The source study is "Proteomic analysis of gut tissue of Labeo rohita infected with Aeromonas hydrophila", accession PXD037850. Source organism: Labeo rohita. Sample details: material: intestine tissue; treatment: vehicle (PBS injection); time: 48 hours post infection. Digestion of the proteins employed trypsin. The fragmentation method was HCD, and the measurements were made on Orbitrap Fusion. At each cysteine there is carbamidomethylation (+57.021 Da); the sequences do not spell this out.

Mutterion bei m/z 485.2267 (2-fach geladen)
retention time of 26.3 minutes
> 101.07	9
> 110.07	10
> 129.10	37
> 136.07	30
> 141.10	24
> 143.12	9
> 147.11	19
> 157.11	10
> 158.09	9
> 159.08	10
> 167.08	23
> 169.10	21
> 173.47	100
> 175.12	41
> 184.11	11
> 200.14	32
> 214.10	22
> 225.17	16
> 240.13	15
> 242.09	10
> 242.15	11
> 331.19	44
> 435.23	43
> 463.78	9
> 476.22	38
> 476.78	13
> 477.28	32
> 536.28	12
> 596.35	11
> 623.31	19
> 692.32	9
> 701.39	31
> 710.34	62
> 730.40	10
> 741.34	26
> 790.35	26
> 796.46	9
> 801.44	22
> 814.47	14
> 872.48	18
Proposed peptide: QMSSTPYR
Match probability: 99%
Modifications: none
Formula: C40H64N12O14S
Theoretical neutral mass: 968.4386 Da
Precursor error: +0.3 ppm
Explained intensity: 31%
Observed mass: 968.439 Da
Residues whose order the peaks leave open: Q1-M2, P6-Y7
Annotated peaks: a1 at 101.07, imm(Y) at 136.07, y1-18 at 157.11, y1-17 at 158.09, y1 at 175.12, b2-18 at 242.09, y3 at 435.23, precursor-18^2 at 476.22, y4 at 536.28, y5 at 623.31, y6 at 710.34